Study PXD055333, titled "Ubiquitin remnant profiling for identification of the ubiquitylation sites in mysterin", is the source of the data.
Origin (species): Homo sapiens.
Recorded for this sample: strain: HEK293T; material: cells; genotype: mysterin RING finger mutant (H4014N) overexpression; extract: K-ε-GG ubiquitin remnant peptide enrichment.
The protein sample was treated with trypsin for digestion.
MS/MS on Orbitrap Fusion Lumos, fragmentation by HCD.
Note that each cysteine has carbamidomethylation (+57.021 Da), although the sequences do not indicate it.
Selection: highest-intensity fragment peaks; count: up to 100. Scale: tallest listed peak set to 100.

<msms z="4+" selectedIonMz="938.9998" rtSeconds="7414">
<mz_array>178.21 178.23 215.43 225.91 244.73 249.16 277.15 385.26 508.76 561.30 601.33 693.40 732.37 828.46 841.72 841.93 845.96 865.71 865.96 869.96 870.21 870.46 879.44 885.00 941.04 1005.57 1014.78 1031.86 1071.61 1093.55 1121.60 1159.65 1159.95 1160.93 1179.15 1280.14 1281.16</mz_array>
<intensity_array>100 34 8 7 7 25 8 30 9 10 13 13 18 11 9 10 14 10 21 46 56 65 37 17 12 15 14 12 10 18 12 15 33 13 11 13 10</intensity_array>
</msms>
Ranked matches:
  YLPPATQVVLISATLPHEILEMTNK[GG]FMTDPIR - probable, 90%
Mods: a diglycine remnant of ubiquitin on K25
Error: +0.5 ppm
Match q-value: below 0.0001
Organism: Homo sapiens
Neutral mass: 3751.970 Da
Ions assigned:
249.16: a2
277.15: b2
385.26: y3
561.30: y8^2+
601.33: y5
732.37: y6
869.96: y30^4+
870.21: y30^4+ M+1
870.46: b8
879.44: y7
1093.55: y17^2+
1121.60: y8